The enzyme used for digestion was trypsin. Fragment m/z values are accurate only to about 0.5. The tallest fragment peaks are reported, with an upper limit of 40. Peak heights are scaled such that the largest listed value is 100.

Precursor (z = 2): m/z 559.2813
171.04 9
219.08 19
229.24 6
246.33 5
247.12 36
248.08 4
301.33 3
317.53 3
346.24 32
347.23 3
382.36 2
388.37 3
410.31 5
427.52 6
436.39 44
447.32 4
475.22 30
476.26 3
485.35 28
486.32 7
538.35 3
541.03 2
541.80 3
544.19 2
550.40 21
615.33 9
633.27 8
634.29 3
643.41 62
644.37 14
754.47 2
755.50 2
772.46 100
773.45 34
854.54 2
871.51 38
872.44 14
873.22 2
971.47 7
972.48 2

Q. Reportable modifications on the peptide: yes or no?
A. Nope.

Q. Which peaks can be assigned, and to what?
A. y2+ 246.33, y4+ 388.37, y5+ 485.35, y7+ 643.41, y8+ 772.46, y9+ 871.51, y9++ 436.39, b2+ 247.12, b3+ 346.24, b4+ 475.22, b6+ 633.27, b9+ 872.44, b10+ 971.47, y6-H2O+ 538.35, y8-H2O+ 754.47, b5-H2O+ 544.19, b6-H2O+ 615.33, a2+ 219.08, a4+ 447.32, precursor-H2O++ 550.40, b4+ M+1 476.26, y5+ M+1 486.32, b6+ M+1 634.29, y7+ M+1 644.37, y8+ M+1 773.45, b10+ M+1 972.48

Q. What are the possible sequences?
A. DMVESAPAAVK
Assignment confidence: secure, 99%

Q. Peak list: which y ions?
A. y2, y4, y5, y7, y8 and y9.